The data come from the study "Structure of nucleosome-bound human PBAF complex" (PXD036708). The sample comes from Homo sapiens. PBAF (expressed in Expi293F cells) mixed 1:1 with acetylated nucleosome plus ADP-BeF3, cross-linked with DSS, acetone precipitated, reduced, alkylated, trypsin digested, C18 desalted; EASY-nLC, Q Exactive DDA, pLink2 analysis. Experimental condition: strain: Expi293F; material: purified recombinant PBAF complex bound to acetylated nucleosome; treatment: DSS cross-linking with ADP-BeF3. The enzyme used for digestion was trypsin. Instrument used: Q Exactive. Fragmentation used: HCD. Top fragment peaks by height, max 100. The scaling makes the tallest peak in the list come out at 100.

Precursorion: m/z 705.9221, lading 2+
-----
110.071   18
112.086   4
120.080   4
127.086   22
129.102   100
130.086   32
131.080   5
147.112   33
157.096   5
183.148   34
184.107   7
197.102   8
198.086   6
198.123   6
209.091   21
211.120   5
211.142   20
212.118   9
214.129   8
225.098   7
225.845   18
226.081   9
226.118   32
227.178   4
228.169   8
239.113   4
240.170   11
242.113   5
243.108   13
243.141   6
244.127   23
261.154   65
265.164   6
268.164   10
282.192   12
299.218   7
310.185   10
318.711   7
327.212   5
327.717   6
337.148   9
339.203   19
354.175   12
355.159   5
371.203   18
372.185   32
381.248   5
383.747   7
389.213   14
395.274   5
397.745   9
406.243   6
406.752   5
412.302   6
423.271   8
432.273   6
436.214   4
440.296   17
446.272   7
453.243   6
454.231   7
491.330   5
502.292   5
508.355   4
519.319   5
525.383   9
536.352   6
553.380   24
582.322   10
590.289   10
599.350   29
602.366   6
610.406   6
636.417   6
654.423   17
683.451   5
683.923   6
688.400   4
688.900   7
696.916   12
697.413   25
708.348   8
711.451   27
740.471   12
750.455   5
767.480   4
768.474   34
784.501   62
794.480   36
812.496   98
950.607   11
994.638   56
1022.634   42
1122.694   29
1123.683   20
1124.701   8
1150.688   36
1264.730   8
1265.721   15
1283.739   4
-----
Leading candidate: (cam)-RILLTGTPLQNK (45%); else (cam)-RLLLTGTPLQNK (45%)
Fragment annotation (first sequence): immonium R-NH3 112.086, y1-H2O 129.102, y1-NH3 130.086, y1 147.112, PL-CO internal 183.148, PL internal 211.142, b1 214.129, QN internal 243.108, y2-NH3 244.127, y2 261.154, a2 299.218, b2-NH3 310.185, b2 327.212, PLQ internal 339.203, y3-H2O 371.203, y3-NH3 372.185, y3 389.213, b7-H2O^2 397.745, b7^2 406.752, a3 412.302, b3-NH3 423.271, b3 440.296, b8-H2O^2 446.272, PLQN internal 453.243, y4 502.292, a4 525.383, b4-NH3 536.352, b4 553.380, y5-NH3 582.322, y5 599.350, b5-H2O 636.417, b5 654.423, a6 683.451, parent-H2O^2 696.916, parent-NH3^2 697.413, b6 711.451, a7 784.501, b7-H2O 794.480, b7 812.496, a9 994.638, b9 1022.634, a10 1122.694, b10 1150.688, b11 1264.730